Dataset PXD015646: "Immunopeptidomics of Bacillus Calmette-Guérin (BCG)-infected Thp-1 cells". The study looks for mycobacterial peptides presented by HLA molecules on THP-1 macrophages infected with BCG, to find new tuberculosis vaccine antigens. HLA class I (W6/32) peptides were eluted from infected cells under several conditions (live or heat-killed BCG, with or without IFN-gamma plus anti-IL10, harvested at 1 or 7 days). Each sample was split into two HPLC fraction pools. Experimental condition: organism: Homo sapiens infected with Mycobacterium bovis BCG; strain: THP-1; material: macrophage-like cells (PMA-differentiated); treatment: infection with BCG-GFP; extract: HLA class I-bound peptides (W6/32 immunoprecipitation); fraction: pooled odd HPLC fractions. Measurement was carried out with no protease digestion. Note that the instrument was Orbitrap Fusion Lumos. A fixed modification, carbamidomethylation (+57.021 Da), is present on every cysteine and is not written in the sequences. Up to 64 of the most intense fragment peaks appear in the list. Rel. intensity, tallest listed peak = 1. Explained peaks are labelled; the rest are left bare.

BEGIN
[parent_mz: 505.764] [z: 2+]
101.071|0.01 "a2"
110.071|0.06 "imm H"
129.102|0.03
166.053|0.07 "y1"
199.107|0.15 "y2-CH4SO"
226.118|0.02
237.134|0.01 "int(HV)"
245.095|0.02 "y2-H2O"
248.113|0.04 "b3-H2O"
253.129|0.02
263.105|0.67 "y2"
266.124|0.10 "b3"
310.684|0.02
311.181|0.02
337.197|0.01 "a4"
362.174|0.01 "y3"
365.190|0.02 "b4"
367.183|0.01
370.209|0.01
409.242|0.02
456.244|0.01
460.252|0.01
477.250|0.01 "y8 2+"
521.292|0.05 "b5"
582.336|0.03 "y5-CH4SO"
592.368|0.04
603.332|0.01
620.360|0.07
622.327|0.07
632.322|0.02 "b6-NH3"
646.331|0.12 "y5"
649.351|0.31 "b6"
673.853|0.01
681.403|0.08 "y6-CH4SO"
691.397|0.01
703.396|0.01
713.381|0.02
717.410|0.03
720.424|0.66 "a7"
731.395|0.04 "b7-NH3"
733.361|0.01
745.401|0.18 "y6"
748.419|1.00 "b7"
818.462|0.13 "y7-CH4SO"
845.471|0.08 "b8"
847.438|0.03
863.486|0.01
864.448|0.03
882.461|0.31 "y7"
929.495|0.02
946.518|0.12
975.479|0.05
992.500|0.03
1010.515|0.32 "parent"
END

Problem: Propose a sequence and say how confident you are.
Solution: GAHVRQVPM[Oxidation]
Confidence: 99%

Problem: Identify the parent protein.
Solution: 5'-3' exonuclease PLD4 (PLD4, Q96BZ4, Homo sapiens), residues 197 to 205.

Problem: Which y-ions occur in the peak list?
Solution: y1, y2, y3, y5, y6, y7 and y8.